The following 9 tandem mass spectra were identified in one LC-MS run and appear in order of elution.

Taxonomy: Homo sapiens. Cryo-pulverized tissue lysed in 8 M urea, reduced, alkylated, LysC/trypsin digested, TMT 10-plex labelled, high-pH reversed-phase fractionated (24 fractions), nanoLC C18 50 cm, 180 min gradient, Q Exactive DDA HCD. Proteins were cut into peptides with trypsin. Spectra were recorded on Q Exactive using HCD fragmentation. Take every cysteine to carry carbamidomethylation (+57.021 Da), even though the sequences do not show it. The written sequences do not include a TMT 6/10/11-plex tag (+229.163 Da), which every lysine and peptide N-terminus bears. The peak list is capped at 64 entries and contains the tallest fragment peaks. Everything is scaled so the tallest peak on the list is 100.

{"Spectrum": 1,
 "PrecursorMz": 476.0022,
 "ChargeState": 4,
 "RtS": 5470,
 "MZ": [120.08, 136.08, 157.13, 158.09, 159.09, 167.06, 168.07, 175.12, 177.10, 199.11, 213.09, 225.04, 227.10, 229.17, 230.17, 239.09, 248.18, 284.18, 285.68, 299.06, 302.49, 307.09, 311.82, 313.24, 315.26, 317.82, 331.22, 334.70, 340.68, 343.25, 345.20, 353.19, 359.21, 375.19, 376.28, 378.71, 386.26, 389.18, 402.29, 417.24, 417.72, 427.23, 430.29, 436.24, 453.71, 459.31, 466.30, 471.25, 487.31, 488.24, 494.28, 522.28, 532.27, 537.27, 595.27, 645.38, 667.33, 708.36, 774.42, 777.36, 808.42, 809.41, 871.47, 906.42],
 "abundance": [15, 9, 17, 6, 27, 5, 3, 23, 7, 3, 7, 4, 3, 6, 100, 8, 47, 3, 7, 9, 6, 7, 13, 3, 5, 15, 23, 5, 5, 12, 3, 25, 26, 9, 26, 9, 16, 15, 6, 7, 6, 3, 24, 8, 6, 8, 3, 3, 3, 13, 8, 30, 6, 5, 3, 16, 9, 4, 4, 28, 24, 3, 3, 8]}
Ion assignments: 230.17 is tag ion | 159.09 is imm. W | 430.29 is b2 | 175.12 is y1 | 331.22 is b1 | 667.33 is y10²⁺ | 417.24 is y3 | 402.29 is a2 | 158.09 is y1-NH3 | 532.27 is y4 | 334.70 is b4²⁺ | 471.25 is precursor-H2O⁴⁺ | 284.18 is b3²⁺
Sequence: TVHTEWTQRDLER isolated at M+1 [99%]
Molecular formula: C79[13C]4H131N24[15N]O26; Calculated mass: 1898.9802 Da; Taxon: Homo sapiens

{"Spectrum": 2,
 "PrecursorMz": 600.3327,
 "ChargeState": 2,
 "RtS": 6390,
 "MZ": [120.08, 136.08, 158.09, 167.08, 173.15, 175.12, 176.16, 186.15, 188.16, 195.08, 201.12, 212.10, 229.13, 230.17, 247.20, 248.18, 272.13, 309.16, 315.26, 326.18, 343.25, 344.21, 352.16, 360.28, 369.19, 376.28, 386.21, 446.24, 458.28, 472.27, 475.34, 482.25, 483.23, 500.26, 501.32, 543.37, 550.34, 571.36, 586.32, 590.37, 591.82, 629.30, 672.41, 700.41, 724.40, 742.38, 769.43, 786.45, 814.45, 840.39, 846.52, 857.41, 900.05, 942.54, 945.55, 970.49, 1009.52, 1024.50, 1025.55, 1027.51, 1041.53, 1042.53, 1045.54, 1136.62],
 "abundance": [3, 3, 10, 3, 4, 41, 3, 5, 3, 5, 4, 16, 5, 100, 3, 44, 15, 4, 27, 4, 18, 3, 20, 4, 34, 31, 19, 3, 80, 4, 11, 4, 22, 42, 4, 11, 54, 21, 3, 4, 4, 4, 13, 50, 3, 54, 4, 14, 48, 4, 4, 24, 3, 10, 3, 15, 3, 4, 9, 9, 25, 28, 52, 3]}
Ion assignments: 230.17 is tag ion | 458.28 is b2 | 742.38 is y6 | 700.41 is b4 | 814.45 is b5 | 500.26 is y4 | 175.12 is y1 | 369.19 is y3-NH3 | 315.26 is a1 | 857.41 is y7 | 483.23 is y4-NH3 | 571.36 is b3 | 386.21 is y3 | 343.25 is b1 | 212.10 is NP internal | 272.13 is y2-NH3 | 786.45 is a5 | 672.41 is a4 | 543.37 is a3 | 158.09 is y1-NH3 | 1025.55 is b7 | 591.82 is precursor-NH3²⁺ | 629.30 is y5 | 840.39 is y7-NH3 | 482.25 is y4-H2O
Sequence: IDIENPNR [99%]
Molecular formula: C48[13C]4H87N14[15N]O17; Calculated mass: 1198.6509 Da; Precursor mass error: -0.0 ppm; Taxon: Homo sapiens

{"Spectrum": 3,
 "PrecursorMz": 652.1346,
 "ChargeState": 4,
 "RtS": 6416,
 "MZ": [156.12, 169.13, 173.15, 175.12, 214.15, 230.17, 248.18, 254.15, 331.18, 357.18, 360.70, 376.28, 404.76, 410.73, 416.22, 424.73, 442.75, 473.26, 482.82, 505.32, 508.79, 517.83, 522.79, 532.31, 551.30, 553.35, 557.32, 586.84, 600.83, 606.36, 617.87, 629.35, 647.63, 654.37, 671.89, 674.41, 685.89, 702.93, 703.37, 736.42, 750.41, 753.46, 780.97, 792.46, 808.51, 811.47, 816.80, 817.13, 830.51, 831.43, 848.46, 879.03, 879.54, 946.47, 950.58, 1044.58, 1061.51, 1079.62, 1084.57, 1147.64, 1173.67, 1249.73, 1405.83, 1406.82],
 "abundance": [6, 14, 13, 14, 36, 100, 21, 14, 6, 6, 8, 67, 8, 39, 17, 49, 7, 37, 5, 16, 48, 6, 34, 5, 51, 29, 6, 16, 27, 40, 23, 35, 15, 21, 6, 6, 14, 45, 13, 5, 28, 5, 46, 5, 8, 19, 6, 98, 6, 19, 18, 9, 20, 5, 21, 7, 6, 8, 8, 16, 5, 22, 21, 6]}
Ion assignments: 230.17 is tag ion | 376.28 is y1 | 551.30 is b8²⁺ | 424.73 is b5²⁺ | 780.97 is y11²⁺ | 702.93 is y9²⁺ | 473.26 is b6²⁺ | 629.35 is b10²⁺ | 522.79 is b7²⁺ | 553.35 is y6²⁺ | 750.41 is b12²⁺ | 600.83 is b9²⁺ | 617.87 is y7²⁺ | 879.54 is y13²⁺ M+1 | 831.43 is b5-NH3 | 848.46 is b5 | 416.22 is b5-NH3²⁺ | 505.32 is y2 | 647.63 is precursor-NH3⁴⁺ | 254.15 is PVG internal | 685.89 is b11²⁺ | 703.37 is b4-NH3 | 879.03 is y13²⁺ | 1084.57 is b8-NH3 | 360.70 is b4²⁺ | 1044.58 is b7 | 674.41 is y8²⁺ | 517.83 is y5²⁺ | 830.51 is y12²⁺ | 532.31 is b2-NH3
Sequence: YRGNQPVGVGLEAAKTEK isolated at M+1 [99%]
Molecular formula: C107[13C]12H197N28[15N]3O33; Calculated mass: 2603.5004 Da; Taxon: Homo sapiens

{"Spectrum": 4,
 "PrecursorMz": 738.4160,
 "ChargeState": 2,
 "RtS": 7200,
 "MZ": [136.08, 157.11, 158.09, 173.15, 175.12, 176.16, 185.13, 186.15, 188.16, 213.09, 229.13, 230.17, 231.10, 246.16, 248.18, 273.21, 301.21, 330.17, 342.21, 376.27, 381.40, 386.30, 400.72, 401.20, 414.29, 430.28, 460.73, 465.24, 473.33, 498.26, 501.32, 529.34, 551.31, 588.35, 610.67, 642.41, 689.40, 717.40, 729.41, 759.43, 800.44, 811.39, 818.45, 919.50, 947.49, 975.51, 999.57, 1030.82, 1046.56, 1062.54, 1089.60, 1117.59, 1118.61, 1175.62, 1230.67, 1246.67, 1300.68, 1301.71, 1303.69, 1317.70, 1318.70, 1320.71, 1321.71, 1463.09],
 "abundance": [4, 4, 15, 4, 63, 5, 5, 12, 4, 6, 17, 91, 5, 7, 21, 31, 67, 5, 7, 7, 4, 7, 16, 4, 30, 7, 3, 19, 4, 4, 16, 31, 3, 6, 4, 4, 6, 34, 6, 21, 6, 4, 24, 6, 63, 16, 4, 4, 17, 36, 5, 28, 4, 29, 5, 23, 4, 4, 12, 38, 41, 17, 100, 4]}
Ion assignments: 230.17 is tag ion | 301.21 is b1 | 175.12 is y1 | 947.49 is b7 | 1062.54 is y10 | 717.40 is b5 | 273.21 is a1 | 529.34 is y5 | 414.29 is b2 | 1175.62 is y11 | 1117.59 is b9 | 818.45 is b6 | 759.43 is y7 | 1046.56 is b8 | 229.13 is y2-NH3 | 501.32 is b3 | 975.51 is y9 | 158.09 is y1-NH3 | 386.30 is a2 | 246.16 is y2 | 342.21 is y3-NH3 | 430.28 is y4 | 919.50 is a7 | 213.09 is ET-H2O internal | 729.41 is precursor-H2O²⁺ | 689.40 is a5 | 800.44 is b6-H2O | 588.35 is b4 | 330.17 is TEV internal | 1089.60 is a9 | 185.13 is AL internal | 231.10 is ET internal | 1230.67 is b10 | 157.11 is y1-H2O | 401.20 is TEVA internal | 1301.71 is b11 | 473.33 is a3
Sequence: ALSSETEVALAR [99%]
Molecular formula: C60[13C]4H111N16[15N]O22; Calculated mass: 1474.8194 Da; Precursor mass error: -1.3 ppm; Taxon: Homo sapiens

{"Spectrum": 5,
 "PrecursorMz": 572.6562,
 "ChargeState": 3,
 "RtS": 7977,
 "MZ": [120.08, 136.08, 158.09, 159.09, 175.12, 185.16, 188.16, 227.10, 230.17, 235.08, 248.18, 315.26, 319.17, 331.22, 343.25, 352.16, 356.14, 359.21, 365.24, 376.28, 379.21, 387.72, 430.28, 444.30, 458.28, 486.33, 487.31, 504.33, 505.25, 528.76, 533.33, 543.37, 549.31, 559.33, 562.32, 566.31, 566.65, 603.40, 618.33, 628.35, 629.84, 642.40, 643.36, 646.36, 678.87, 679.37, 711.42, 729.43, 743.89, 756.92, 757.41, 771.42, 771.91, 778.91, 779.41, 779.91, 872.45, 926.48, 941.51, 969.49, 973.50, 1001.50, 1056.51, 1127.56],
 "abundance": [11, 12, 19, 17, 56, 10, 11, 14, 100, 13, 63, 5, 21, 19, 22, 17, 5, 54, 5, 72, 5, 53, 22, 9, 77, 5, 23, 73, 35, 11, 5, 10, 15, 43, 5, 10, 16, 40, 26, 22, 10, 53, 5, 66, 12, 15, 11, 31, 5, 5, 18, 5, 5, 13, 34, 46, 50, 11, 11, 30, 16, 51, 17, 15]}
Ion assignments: 230.17 is tag ion | 458.28 is b2 | 175.12 is y1 | 359.21 is b1 | 642.40 is b4 | 387.72 is y6²⁺ | 505.25 is y4 | 729.43 is b5 | 969.49 is y8-NH3 | 618.33 is y5 | 430.28 is a2 | 319.17 is y3 | 331.22 is a1 | 158.09 is y1-NH3 | 757.41 is y6-NH3 | 159.09 is imm. W | 1056.51 is y9-NH3 | 566.65 is precursor-NH3³⁺ | 549.31 is b8²⁺ | 679.37 is y12²⁺ M+1 | 1127.56 is y10-NH3 | 678.87 is y12²⁺ | 941.51 is b7 | 528.76 is y9-NH3²⁺ | 711.42 is b5-H2O | 543.37 is a3 | 566.31 is precursor-H2O³⁺ | 379.21 is y6-NH3²⁺
Sequence: EVLASPDRLWGSR isolated at M+1 [99%]
Molecular formula: C73[13C]4H124N21[15N]O22; Calculated mass: 1713.9365 Da; Taxon: Homo sapiens

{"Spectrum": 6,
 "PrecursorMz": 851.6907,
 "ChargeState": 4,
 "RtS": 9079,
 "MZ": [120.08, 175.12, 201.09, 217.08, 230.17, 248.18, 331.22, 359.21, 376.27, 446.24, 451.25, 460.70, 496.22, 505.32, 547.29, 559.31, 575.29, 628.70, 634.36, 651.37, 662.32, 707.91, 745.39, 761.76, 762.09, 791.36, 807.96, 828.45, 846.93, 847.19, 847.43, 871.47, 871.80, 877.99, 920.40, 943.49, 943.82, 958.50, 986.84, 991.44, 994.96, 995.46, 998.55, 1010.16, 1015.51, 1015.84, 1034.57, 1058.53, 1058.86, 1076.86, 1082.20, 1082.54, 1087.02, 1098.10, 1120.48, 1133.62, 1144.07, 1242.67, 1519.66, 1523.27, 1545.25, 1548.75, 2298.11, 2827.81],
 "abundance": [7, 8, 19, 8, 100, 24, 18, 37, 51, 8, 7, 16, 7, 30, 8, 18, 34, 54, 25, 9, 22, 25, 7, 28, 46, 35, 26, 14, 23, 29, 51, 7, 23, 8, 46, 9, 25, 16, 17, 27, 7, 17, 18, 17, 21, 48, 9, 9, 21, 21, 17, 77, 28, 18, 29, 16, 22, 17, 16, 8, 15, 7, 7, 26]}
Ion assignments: 230.17 is tag ion | 628.70 is y15³⁺ | 376.27 is y1 | 847.43 is precursor-NH3⁴⁺ M+1 | 1015.84 is y27³⁺ M+1 | 920.40 is b6 | 762.09 is y20³⁺ M+1 | 359.21 is b1 | 791.36 is b5 | 575.29 is b3 | 505.32 is y2 | 847.19 is precursor-NH3⁴⁺ | 1120.48 is b8 | 1087.02 is b19²⁺ | 761.76 is y20³⁺ | 991.44 is b7 | 807.96 is y13²⁺ | 707.91 is y11²⁺ | 943.82 is y25³⁺ M+1 | 634.36 is y3 | 846.93 is precursor-H2O⁴⁺ | 871.80 is y23³⁺ M+1 | 662.32 is b4 | 1015.51 is y27³⁺ | 201.09 is EA internal | 1098.10 is y19-NH3²⁺ | 998.55 is y16-NH3²⁺ | 559.31 is y8²⁺ | 331.22 is a1 | 995.46 is b17²⁺ M+1 | 1519.66 is b13 | 958.50 is y6-NH3 | 1133.62 is y20-NH3²⁺ | 828.45 is y22³⁺ | 943.49 is y25³⁺ | 651.37 is y10²⁺ | 547.29 is a3 | 446.24 is b2 | 217.08 is SE internal | 994.96 is b17²⁺ | 871.47 is y23³⁺ | 451.25 is y5-NH3²⁺ | 745.39 is y4-NH3
Sequence: ESESEEAEAGAAELRAELALAAGRQEEK isolated at M+1 [99%]
Molecular formula: C136[13C]8H238N38[15N]2O54; Calculated mass: 3401.7316 Da; Taxon: Homo sapiens

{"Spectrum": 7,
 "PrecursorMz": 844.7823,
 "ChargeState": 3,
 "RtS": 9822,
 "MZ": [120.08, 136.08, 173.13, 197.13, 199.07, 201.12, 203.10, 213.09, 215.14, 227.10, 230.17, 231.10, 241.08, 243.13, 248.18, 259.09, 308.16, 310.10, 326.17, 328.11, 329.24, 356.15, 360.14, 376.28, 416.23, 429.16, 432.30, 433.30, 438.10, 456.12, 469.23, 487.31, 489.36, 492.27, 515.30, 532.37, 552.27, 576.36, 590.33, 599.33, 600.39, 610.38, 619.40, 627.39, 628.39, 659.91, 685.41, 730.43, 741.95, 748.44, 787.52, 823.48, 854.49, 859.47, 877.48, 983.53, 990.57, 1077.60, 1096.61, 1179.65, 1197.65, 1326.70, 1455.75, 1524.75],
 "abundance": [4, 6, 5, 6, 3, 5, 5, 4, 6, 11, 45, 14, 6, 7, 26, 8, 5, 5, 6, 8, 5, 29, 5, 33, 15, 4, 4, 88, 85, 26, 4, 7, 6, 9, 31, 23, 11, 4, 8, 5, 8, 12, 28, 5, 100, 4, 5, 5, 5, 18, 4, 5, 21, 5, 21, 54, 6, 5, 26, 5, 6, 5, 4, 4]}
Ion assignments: 628.39 is b4 | 433.30 is y2 | 983.53 is b7 | 230.17 is tag ion | 376.28 is y1 | 515.30 is b3 | 356.15 is PEE internal | 619.40 is y4 | 1096.61 is b8 | 532.37 is y3 | 854.49 is b6 | 877.48 is y6 | 748.44 is y5 | 416.23 is b2 | 231.10 is TE internal | 610.38 is b4-H2O | 227.10 is PE internal | 259.09 is EE internal | 600.39 is a4 | 487.31 is a3 | 243.13 is EI internal | 990.57 is y7 | 241.08 is EE-H2O internal | 1197.65 is b9 | 197.13 is IT-H2O internal | 215.14 is IT internal | 173.13 is SL-CO internal | 201.12 is SL internal | 730.43 is y5-H2O | 203.10 is TE-CO internal | 1077.60 is y8 | 360.14 is TEE internal | 859.47 is y6-H2O | 1326.70 is b10 | 1179.65 is b9-H2O | 469.23 is LPEE internal | 1455.75 is b11 | 213.09 is TE-H2O internal
Sequence: GEVLPEEITEESLEESVGK [99%]
Molecular formula: C104[13C]8H184N22[15N]2O41; Calculated mass: 2531.3260 Da; Precursor mass error: -0.4 ppm; Taxon: Homo sapiens

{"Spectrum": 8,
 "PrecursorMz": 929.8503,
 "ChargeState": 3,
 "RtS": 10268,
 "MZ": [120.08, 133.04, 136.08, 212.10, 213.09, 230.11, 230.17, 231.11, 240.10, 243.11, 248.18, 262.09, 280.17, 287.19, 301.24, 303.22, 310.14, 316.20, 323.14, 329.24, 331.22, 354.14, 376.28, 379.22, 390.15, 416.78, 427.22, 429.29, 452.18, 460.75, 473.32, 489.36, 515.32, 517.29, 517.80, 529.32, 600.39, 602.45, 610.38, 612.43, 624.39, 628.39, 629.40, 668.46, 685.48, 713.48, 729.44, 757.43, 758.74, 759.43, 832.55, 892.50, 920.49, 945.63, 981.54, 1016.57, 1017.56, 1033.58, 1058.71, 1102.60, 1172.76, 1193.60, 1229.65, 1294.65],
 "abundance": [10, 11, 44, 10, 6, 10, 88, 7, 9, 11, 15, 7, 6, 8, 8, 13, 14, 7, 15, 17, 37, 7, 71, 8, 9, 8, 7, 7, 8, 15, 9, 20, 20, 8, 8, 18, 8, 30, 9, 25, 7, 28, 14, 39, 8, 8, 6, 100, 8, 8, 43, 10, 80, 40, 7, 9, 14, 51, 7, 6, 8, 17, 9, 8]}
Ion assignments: 757.43 is b5 | 230.17 is tag ion | 920.49 is b6 | 376.28 is y1 | 1033.58 is b7 | 136.08 is imm. Y | 832.55 is y5-CH4SO | 945.63 is y6-CH4SO | 331.22 is b1 | 602.45 is y3 | 628.39 is b4 | 489.36 is y2 | 529.32 is b3 | 1193.60 is b8 | 303.22 is a1 | 243.11 is QN internal | 133.04 is imm. C(cam) | 892.50 is a6 | 212.10 is TQ-H2O internal | 120.08 is imm. F | 230.11 is TQ internal | 390.15 is CTQ internal | 610.38 is b4-H2O | 600.39 is a4 | 1172.76 is y8-CH4SO | 1294.65 is b9 | 685.48 is y4-CH4SO | 1058.71 is y7-CH4SO | 427.22 is PTVE internal | 262.09 is CT internal | 729.44 is a5
Sequence: TPTVEYICTQQNILFM[Oxidation]LLK isolated at M+1 [95%]
Molecular formula: C121[13C]8H210N26[15N]2O35S2; Calculated mass: 2785.5164 Da; Taxon: Homo sapiens

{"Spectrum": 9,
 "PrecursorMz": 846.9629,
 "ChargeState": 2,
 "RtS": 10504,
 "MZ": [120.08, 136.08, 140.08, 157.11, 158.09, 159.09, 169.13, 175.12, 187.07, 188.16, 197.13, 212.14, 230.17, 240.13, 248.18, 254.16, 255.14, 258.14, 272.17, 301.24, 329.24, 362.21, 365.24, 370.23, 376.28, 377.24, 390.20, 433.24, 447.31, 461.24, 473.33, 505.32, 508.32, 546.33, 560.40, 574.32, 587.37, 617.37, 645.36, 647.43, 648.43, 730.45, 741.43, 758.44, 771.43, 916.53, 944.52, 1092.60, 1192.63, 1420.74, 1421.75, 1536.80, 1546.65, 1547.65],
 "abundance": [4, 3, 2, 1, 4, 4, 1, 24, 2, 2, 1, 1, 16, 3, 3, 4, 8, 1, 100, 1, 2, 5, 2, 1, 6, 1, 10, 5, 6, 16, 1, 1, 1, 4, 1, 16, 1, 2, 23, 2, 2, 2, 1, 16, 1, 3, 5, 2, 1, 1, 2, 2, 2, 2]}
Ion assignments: 272.17 is y2 | 175.12 is y1 | 645.36 is b4 | 461.24 is b2 | 758.44 is b5 | 230.17 is tag ion | 574.32 is b3 | 390.20 is b1 | 255.14 is y2-NH3 | 433.24 is a2 | 362.21 is a1 | 944.52 is b6 | 546.33 is a3 | 159.09 is imm. W | 120.08 is imm. F | 254.16 is y2-H2O | 158.09 is y1-NH3 | 916.53 is a6 | 1421.75 is b10 M+1 | 730.45 is a5 | 617.37 is a4 | 157.11 is y1-H2O | 1420.74 is b10
Sequence: CAIALWFTLDPR isolated at M+1 [99%]
Molecular formula: C76[13C]4H123N18[15N]O19S; Calculated mass: 1690.9068 Da; Taxon: Homo sapiens